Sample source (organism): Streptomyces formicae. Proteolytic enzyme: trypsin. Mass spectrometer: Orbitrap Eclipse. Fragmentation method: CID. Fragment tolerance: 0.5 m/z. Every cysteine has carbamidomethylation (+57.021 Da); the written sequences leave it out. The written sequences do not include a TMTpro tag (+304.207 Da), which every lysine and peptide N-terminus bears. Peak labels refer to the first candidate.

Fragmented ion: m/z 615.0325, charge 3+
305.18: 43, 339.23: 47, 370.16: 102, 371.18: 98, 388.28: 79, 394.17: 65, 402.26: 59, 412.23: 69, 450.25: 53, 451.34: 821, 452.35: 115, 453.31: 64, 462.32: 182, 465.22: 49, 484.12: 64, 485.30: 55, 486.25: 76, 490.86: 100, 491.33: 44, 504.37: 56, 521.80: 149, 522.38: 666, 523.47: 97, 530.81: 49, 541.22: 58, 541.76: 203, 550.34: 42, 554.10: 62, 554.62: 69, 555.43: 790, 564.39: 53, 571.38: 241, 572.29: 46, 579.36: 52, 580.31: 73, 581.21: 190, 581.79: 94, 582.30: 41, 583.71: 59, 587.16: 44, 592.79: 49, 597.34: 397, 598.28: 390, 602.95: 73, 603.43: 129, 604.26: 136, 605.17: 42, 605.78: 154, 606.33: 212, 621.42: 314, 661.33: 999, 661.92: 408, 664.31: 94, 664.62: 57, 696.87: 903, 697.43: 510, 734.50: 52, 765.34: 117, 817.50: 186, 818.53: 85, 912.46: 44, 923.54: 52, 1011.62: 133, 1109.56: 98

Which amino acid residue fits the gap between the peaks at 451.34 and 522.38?
The spacing comes out at 71.04. That corresponds to alanine (A), residue mass 71.04.

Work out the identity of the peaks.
{"y1 +K": 451.34, "y2 +A": 522.38, "y3 +V": 621.42, "b6": 923.54, "b6^2": 462.32, "b7^2 +G": 490.86, "b8 +E": 1109.56, "b8^2": 555.43, "b11^2 +IVA": 696.87, "y2-H2O": 504.37, "b10^2 or y10^2": 661.33, "y1 isotope": 452.35}

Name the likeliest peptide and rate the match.
AFAETVGEIVAK (99%)

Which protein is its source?
DNA-binding protein HU 1 (KY5_3107c, A0A291Q9G9), residues 27 to 38.

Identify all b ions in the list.
b6, b7, b8 and b11.